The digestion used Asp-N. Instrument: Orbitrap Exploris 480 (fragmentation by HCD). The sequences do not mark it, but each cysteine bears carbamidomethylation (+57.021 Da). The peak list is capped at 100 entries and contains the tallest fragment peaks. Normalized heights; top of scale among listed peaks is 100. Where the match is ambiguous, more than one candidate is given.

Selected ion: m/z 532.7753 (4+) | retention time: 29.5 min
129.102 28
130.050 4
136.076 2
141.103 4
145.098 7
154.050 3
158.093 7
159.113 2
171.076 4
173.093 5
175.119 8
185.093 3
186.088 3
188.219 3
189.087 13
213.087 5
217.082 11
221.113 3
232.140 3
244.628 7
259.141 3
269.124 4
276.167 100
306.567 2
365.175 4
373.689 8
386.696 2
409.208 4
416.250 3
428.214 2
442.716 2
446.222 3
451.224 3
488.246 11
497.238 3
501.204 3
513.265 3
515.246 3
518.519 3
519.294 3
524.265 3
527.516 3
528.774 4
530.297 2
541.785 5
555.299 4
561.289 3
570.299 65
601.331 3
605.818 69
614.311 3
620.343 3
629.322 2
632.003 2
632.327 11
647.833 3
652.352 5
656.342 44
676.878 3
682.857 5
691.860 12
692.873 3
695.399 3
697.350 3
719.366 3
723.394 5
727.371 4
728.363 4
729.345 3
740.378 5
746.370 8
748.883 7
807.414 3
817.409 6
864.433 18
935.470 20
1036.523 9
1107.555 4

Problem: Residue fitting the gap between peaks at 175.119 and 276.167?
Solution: Gap: 101.048 | Match: threonine (T) | Residue mass: 101.048

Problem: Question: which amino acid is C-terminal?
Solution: Residue: arginine (R).

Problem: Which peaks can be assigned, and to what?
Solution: [(175.119, "y1"), (276.167, "y2"), (488.246, "y4"), (244.628, "y4^2"), (656.342, "y6"), (727.371, "y7"), (541.785, "y11^2"), (570.299, "y12^2"), (605.818, "y13^2"), (691.860, "y15^2"), (748.883, "y16^2"), (217.082, "b2"), (173.093, "b3^2"), (446.222, "b4"), (632.327, "b6"), (746.370, "b7"), (373.689, "b7^2"), (817.409, "b8"), (409.208, "b8^2"), (158.093, "y1-NH3"), (259.141, "y2-NH3"), (561.289, "y12-H2O^2"), (647.833, "y14-NH3^2"), (682.857, "y15-H2O^2"), (428.214, "b4-H2O"), (515.246, "b5-H2O"), (614.311, "b6-H2O"), (728.363, "b7-H2O"), (729.345, "b7-NH3"), (365.175, "b7-NH3^2"), (189.087, "a2"), (185.093, "internal PD-CO"), (186.088, "internal NA"), (213.087, "internal PD"), (416.250, "internal KTSV")]

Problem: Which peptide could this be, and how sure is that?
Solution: SEKTSVNATAGGARAAPAPDTR (confidence 0.99)